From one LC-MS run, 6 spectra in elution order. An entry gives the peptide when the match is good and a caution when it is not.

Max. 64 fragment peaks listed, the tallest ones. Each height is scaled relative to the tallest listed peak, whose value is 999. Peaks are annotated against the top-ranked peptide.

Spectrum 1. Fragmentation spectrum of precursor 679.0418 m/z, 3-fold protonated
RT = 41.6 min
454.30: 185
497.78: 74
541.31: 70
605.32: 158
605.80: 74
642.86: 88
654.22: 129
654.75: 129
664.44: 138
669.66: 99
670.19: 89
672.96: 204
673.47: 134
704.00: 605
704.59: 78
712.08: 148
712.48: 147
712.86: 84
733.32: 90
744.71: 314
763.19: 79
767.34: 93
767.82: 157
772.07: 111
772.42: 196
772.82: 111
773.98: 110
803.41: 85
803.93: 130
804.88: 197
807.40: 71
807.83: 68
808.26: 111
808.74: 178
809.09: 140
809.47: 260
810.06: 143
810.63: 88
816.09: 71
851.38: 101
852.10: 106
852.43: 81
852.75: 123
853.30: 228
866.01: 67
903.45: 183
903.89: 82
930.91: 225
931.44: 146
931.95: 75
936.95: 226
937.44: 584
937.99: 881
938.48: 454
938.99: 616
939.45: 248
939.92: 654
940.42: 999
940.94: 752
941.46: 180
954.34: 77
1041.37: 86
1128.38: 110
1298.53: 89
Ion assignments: y8 = 954.34, y9 +S = 1041.37, y10 +S = 1128.38, y12 +GI = 1298.53, b3(2+) +(+304.21)-K(+304.21)GI = 454.30, b4(2+) +S = 497.78, b5(2+) +S = 541.31, b6(2+) +Q = 605.32, b12(2+) = 930.91
Proposed sequence: (+304.21)-K(+304.21)GISSQYSNTGER 75%

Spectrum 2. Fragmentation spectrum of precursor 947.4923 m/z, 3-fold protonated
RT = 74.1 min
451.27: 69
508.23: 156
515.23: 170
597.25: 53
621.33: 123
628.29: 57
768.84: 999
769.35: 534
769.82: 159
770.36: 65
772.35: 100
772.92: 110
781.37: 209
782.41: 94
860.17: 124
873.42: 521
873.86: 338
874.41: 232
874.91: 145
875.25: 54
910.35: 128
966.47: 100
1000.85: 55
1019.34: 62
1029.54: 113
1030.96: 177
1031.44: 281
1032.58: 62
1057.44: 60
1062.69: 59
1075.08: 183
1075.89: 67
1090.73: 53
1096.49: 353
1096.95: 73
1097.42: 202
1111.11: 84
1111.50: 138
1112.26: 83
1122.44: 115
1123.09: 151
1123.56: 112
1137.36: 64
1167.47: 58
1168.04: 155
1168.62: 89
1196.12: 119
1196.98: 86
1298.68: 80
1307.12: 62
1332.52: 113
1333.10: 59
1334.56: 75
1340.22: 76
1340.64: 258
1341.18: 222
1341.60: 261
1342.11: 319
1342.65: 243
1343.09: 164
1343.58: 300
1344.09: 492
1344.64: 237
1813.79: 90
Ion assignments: y1 +K(+304.21) = 451.27, y2 +G = 508.23, y3 +L = 621.33, y4 +C(+57.02) = 781.37, y5 +Q(+0.98) = 910.35, y6 +W = 1096.49, y8 +SD = 1298.68, y13(2+) = 1122.44, b2 +(+304.21)-YE = 597.25, b3 +K(+304.21) = 1029.54, b3(2+) = 515.23, b7(2+) = 772.35, b9(2+) +SD = 873.42, b10(2+) +W = 966.47, b11(2+) +Q(+0.98) = 1030.96, b13(2+) +C(+57.02)L = 1167.47, y4 13C = 782.41
Proposed sequence: (+304.21)-YEK(+304.21)PQC(+57.02)QSDWQ(+0.98)C(+57.02)LGK(+304.21) 70% / (+304.21)-YEK(+304.21)PQ(+0.98)C(+57.02)QSDWQC(+57.02)LGK(+304.21) 20% / (+304.21)-YEK(+304.21)PQC(+57.02)Q(+0.98)SDWQC(+57.02)LGK(+304.21) 10%

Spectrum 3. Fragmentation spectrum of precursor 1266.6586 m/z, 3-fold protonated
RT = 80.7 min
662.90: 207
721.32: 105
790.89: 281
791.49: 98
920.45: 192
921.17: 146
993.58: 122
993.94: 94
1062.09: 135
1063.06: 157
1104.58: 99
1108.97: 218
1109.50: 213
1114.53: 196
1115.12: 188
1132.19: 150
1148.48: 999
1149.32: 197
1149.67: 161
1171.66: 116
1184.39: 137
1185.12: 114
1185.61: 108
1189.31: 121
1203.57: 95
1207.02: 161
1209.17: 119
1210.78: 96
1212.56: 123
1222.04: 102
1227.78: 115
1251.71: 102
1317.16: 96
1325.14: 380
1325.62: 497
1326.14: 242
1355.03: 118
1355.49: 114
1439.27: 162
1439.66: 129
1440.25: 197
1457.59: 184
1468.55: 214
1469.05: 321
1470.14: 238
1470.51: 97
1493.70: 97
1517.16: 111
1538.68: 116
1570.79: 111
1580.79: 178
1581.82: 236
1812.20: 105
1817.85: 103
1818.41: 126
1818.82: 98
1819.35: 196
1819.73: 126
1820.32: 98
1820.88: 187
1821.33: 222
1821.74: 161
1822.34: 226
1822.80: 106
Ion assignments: y6 = 721.32, y10 = 1184.39, y12 +GN = 1355.49, y20(2+) = 1108.97, y21(2+) +K(+304.21) = 1325.62, y23(2+) +ID = 1439.27, b5 = 920.45, b7 +ID = 1148.48, b8 +K(+304.21) = 1580.79, b8(2+) = 790.89, b12(2+) = 993.58, b14(2+) +IE = 1114.53, b16(2+) +LT = 1222.04, b22(2+) = 1538.68, b27(2+) = 1812.20, b7 13C = 1149.32
Proposed sequence: (+304.21)-RPSC(+57.02)DIDK(+304.21)PPPNIELTGNGYNELTGQFR at M+1 60% / (+304.21)-RPSC(+57.02)DIDK(+304.21)PPPNIELTGN(+0.98)GYNELTGQFR 25%

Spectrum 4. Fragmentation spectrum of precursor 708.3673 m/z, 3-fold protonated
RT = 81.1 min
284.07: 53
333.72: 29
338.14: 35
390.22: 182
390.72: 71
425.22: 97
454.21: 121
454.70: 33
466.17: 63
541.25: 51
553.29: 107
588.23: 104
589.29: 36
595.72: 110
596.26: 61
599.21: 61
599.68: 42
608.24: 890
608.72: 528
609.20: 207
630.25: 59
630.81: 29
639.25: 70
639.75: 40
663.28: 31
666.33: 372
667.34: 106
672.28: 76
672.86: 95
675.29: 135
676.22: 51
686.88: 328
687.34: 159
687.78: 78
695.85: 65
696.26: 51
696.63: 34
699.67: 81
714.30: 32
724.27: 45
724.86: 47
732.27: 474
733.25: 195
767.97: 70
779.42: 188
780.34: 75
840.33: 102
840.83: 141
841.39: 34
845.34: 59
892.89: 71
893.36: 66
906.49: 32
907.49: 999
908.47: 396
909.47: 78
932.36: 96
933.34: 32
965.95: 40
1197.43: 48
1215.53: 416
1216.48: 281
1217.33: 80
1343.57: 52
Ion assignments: y2 +YR = 338.14, y3 +S = 425.22, y4 +Y = 588.23, y5 +S = 675.29, y6 +G = 732.27, y7 +L = 845.34, y8 +S = 932.36, y11 +PGE = 1215.53, y11(2+) = 608.24, y12 +Q = 1343.57, y12(2+) = 672.28, b2 +(+304.21)-TM(+15.99) = 553.29, b3 +L = 666.33, b4 +L = 779.42, b4(2+) = 390.22, b5 +Q = 907.49, b5(2+) = 454.21, b8(2+) +PGE = 595.72, b9(2+) +S = 639.25, b10(2+) +L = 695.85, b11(2+) +G = 724.27, b12(2+) +S = 767.97, b14(2+) +YS = 892.89, y6-18 = 714.30, y11-18(2+) = 599.21, y12-18(2+) = 663.28, b9-18(2+) = 630.25, b10-18(2+) = 686.88, b13-18(2+) = 840.33, y4 13C = 589.29, b3 13C = 667.34, y5 13C = 676.22, y6 13C = 733.25, b4 13C = 780.34, b5 13C = 908.47, y8 13C = 933.34, y11 13C = 1216.48
Proposed sequence: (+304.21)-TM(+15.99)LLQPGESLGSYSYR at M+1 99%
Formula: C87[13C]7H149N21[15N]2O30S
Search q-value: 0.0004
Order not fixed by the main ion series: T1-M2, P6-E8, Y15-R16

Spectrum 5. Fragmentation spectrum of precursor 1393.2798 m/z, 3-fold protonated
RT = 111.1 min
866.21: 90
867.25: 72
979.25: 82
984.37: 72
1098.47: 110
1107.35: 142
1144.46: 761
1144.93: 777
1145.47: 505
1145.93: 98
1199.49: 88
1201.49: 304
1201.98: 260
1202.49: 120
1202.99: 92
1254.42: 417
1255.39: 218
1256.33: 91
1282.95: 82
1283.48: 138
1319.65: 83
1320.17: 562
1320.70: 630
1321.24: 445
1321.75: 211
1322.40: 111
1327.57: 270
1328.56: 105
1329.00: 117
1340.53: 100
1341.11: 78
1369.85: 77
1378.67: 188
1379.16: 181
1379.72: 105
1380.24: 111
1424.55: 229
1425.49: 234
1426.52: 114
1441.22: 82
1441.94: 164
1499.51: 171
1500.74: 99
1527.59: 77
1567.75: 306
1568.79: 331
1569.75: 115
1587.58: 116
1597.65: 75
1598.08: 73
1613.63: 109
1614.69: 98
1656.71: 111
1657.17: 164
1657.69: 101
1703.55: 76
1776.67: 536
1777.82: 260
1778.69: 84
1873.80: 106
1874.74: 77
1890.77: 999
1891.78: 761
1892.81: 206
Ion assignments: y6 = 866.21, y7 +I = 979.25, y8 +Q = 1107.35, y9 +F = 1254.42, y11 +GI = 1424.55, y12 +Y = 1587.58, y20(2+) = 1201.49, y21(2+) +Y = 1283.48, y22(2+) +N = 1340.53, y27(2+) = 1597.65, b5 = 984.37, b6 +N = 1098.47, b7 +T = 1199.49, b8 +Q = 1327.57, b10 +AT = 1499.51, b11 +N = 1613.63, b12 +Y = 1776.67, b26(2+) = 1657.17, y19(2+) or b17(2+) = 1144.46, b13-17 or y15-17 = 1873.80, y15 or b13 = 1890.77, y9 13C = 1255.39, b8 13C = 1328.56, b11 13C = 1614.69, b12 13C = 1777.82
Proposed sequence: (+304.21)-WESNYNTQATNYNPGDQSTDYGIFQINSHYWC(+57.02) 90%
Formula: C179[13C]7H254N46[15N]2O61S
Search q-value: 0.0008
Protein's organism: Macaca mulatta
Order not fixed by the main ion series: W1-Y5, A9-T10, N13-D20, G22-I23, N27-C32

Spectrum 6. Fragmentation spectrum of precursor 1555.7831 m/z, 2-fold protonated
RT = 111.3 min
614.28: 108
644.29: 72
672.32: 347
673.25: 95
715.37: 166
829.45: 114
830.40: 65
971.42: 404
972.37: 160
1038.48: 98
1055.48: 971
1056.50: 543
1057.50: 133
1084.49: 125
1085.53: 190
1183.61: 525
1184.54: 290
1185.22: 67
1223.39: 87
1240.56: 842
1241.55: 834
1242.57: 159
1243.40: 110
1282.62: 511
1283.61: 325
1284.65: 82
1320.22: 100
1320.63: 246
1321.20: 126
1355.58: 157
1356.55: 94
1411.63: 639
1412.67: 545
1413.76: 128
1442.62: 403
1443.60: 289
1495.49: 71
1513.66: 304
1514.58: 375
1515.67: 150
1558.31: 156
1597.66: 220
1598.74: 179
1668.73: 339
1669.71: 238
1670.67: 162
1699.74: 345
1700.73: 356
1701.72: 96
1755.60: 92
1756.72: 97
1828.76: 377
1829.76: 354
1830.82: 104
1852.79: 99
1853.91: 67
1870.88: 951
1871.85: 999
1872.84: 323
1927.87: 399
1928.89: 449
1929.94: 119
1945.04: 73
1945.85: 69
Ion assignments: y2 +YK(+304.21) = 614.28, y3 +T = 715.37, y4 +N(+0.98) = 830.40, y7 +QPE = 1184.54, y9 +NG = 1355.58, y10 +S = 1442.62, y11 +A = 1513.66, y12 +W = 1699.74, y13 +E = 1828.76, y14 +V = 1927.87, b3 +(+304.21)-GFY = 672.32, b6 +PSD = 971.42, b7 +I = 1084.49, b8 +V = 1183.61, b9 +V = 1282.62, b10 +E = 1411.63, b11 +W = 1597.66, b12 +A = 1668.73, y6-18 = 1038.48, b14-17 = 1852.79, a3 = 644.29, b3 13C = 673.25, b6 13C = 972.37, b9 13C = 1283.61, y9 13C = 1356.55, b10 13C = 1412.67, y10 13C = 1443.60, b11 13C = 1598.74, b12 13C = 1669.71, y12 13C = 1700.73, y13 13C = 1829.76, b14-17 13C = 1853.91, y14 13C = 1928.89
Proposed sequence: (+304.21)-GFYPSDIVVEWASNGQPEN(+0.98)TYK(+304.21) 45% / (+304.21)-GFYPSDIVVEWASN(+0.98)GQPENTYK(+304.21) 25% / (+304.21)-GFYPSDIVVEWASNGQ(+0.98)PENTYK(+304.21) 15%

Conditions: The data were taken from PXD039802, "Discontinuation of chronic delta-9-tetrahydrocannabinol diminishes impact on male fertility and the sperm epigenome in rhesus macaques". Species of origin: Macaca mulatta. Conditions of this sample: run type: fraction series; material: seminal fluid; mixed conditions: pre-THC, moderate THC, heavy THC and post-discontinuation samples plus pooled reference. The digesting enzyme was trypsin. Acquisition was done on Orbitrap Fusion. Expect fragment mass errors of up to 0.5 m/z.